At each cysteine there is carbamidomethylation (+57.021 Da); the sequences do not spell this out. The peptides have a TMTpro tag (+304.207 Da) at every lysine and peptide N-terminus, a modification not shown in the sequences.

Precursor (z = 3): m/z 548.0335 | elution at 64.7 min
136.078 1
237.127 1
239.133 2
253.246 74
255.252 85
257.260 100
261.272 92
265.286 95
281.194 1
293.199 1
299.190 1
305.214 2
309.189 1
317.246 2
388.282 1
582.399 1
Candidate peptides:
- KAQALAK 60%
Measured neutral mass: 1641.079 Da
Peaks accounted for: 305.214 cleaved tag

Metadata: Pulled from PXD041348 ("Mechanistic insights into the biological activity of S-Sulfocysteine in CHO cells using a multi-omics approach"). The analysed material came from Cricetulus griseus. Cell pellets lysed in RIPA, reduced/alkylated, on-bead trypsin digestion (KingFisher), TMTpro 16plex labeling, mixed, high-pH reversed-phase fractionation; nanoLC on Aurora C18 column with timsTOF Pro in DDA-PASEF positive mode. Sample details: run type: fraction series; strain: CHO-K1 GS; material: cells; extract: tryptic peptides, high pH reversed-phase fraction; fraction: fraction 4. Protease: trypsin. Analysis was carried out on timsTOF Pro.